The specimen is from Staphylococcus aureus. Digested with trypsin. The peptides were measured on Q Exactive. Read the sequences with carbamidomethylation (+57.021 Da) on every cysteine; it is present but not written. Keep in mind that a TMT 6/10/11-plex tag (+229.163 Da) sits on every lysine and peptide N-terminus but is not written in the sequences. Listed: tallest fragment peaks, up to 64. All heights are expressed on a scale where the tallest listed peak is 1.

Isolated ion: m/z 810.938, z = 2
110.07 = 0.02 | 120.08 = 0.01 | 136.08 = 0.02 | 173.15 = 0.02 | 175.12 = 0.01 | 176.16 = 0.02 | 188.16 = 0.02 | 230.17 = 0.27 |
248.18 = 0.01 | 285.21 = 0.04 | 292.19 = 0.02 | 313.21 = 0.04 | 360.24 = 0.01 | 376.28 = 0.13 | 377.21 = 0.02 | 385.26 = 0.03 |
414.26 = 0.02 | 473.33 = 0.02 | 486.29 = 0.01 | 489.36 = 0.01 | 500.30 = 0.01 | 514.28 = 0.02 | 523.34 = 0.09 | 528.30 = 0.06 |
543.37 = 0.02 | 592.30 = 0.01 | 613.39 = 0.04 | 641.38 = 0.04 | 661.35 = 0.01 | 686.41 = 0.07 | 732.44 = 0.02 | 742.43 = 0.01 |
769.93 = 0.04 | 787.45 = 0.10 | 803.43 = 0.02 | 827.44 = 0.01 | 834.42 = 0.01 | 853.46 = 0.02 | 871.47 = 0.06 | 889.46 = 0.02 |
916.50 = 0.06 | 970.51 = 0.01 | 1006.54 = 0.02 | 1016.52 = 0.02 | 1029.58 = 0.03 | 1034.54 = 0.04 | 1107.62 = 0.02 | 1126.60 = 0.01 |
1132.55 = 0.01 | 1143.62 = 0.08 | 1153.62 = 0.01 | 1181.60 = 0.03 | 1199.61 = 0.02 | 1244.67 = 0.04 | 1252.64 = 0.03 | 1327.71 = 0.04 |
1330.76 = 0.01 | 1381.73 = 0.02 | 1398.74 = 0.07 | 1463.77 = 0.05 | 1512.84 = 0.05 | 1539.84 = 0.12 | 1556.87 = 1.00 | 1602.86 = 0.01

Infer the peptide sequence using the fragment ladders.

Precursor record: m/z 810.938 | charge 2+ | neutral mass 1619.861 Da.

From a start of water plus a proton (19.018), the y ions read from the C-terminal end:
y1 376.28: +357.26 = K(+229.16)
y2 523.34: +147.06 = F
y3 686.41: +163.07 = Y
y4 787.45: +101.04 = T
y5 916.50: +129.05 = E
y6 1029.58: +113.08 = L/I
y7 1143.62: +114.04 = N
y8 1244.67: +101.05 = T
Remaining mass between the last y ion and MH+: 376.20 = M(+15.99) with the terminal +229.16

b ladder from the N-terminus, baseline proton = 1.007:
b1 377.21: +376.20 = M(+15.99) with the terminal +229.16
b3 592.30: +215.09 = a gap (could be N + T, or Q + S, in either order)
b5 834.42: +242.12 = a gap (could be E + L/I, or N + Q, in either order)

The assignment is M[+15.9949]TNLETYFK, and calculation gives its mass as 1619.863 Da. Telling L from I takes more than these masses.

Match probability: 99%
Matched peaks: 230.17 [tag ion], 376.28 [y1], 787.45 [y4], 523.34 [y2], 1143.62 [y7], 686.41 [y3], 916.50 [y5], 528.30 [b3-CH4SO], 871.47 [b6-CH4SO], 641.38 [b4-CH4SO], 1034.54 [b7-CH4SO], 1244.67 [y8], 1029.58 [y6], 1181.60 [b8-CH4SO], 414.26 [b2-CH4SO], 377.21 [b1], 136.08 [Y immonium], 592.30 [b3], 120.08 [F immonium], 834.42 [b5], 1126.60 [y7-NH3]